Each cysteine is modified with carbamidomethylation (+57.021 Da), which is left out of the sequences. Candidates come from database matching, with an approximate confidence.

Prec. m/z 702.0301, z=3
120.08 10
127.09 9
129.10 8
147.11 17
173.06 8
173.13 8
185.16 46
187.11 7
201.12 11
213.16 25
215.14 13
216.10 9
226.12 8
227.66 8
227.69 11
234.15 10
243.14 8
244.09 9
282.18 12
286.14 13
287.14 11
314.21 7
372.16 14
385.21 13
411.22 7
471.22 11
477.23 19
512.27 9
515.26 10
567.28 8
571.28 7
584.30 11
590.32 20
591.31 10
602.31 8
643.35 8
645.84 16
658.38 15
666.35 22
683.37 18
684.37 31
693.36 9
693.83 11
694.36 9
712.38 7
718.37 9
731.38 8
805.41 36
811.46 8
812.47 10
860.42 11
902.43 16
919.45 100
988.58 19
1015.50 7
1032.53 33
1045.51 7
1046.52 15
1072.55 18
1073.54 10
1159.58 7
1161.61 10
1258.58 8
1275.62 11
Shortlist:
#1 VLSLETSVNELNSQLNESK (confidence 99%)
Modified residues: none | Calculated monoisotopic mass: 2103.0695 Da | Mass error: -0.5 ppm | Protein: Early endosome antigen 1 (EEA1, Q15075) | Organism: Homo sapiens | Observed mass: 2103.068 Da
Matched peaks: 147.11 -> y1 | 234.15 -> y2 | 477.23 -> y4 | 590.32 -> y5 | 718.37 -> y6 | 805.41 -> y7 | 919.45 -> y8 | 1032.53 -> y9 | 1275.62 -> y11 | 213.16 -> b2 | 1072.55 -> b10 | 129.10 -> y1-18 | 902.43 -> y8-17 | 1015.50 -> y9-17 | 282.18 -> b3-18 | 811.46 -> b8-18 | 185.16 -> a2 | 173.13 -> internal LS-28 | 187.11 -> internal SV | 201.12 -> internal LS | 215.14 -> internal LE-28 | 216.10 -> internal SQ | 243.14 -> internal LE | 244.09 -> internal NE | 314.21 -> internal LSL | 471.22 -> internal NELN

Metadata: Species sampled: Homo sapiens. Experimental condition: material: colon biopsy tissue; clinical group: severe ulcerative colitis; treatment: none (no infliximab history). Protein digestion was performed with trypsin. Spectra from Orbitrap Exploris 480, fragmentation method HCD.